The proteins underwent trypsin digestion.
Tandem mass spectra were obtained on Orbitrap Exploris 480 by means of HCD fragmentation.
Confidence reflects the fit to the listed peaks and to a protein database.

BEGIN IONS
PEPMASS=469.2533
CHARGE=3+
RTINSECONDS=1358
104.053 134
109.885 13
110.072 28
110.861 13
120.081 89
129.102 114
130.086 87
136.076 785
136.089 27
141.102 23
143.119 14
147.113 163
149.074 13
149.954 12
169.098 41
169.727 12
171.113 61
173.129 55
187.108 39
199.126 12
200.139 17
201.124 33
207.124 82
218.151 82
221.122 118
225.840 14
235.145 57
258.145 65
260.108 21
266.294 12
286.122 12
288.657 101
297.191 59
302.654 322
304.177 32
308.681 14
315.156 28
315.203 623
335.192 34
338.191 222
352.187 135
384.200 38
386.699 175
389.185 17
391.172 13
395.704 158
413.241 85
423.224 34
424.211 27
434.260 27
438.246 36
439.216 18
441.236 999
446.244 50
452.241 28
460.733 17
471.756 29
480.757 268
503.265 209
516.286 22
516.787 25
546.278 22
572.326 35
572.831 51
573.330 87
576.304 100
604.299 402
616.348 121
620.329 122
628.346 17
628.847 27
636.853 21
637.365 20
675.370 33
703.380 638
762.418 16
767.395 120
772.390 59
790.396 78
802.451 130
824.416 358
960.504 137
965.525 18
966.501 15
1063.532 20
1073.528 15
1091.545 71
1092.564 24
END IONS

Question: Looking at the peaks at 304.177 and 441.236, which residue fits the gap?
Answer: Difference 137.059, in line with histidine (H) (residue mass 137.059).

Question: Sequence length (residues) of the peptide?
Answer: 12 residues.

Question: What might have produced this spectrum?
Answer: RFHYVSLGMPAK
Confidence: 0.99

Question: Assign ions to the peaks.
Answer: 147.113 -> y_1 | 218.151 -> y_2 | 315.203 -> y_3 | 446.244 -> y_4 | 503.265 -> y_5 | 616.348 -> y_6 | 308.681 -> y_6²⁺ | 802.451 -> y_8 | 304.177 -> b_2 | 441.236 -> b_3 | 221.122 -> b_3²⁺ | 604.299 -> b_4 | 302.654 -> b_4²⁺ | 352.187 -> b_5²⁺ | 790.396 -> b_6 | 395.704 -> b_6²⁺ | 960.504 -> b_8 | 480.757 -> b_8²⁺ | 1091.545 -> b_9 | 546.278 -> b_9²⁺ | 129.102 -> y_1-H2O | 130.086 -> y_1-NH3 | 200.139 -> y_2-H2O | 201.124 -> y_2-NH3 | 297.191 -> y_3-H2O | 423.224 -> b_3-H2O | 424.211 -> b_3-NH3 | 772.390 -> b_6-H2O | 386.699 -> b_6-H2O²⁺ | 471.756 -> b_8-H2O²⁺ | 1073.528 -> b_9-H2O | 413.241 -> a_3 | 576.304 -> a_4 | 141.102 -> internal PA-CO | 169.098 -> internal PA | 187.108 -> internal VS | 258.145 -> internal SLG | 286.122 -> internal GMP | 389.185 -> internal SLGM | 104.053 -> imm M | 110.072 -> imm H | 120.081 -> imm F | 136.076 -> imm Y
Another precursor seems to contribute: IGFGEVSTK, 2+, precursor 469.25. Ions: 171.113 -> b_2 | 335.192 -> y_3 | 434.260 -> y_4 | 620.329 -> y_6 | 767.395 -> y_7 | 824.416 -> y_8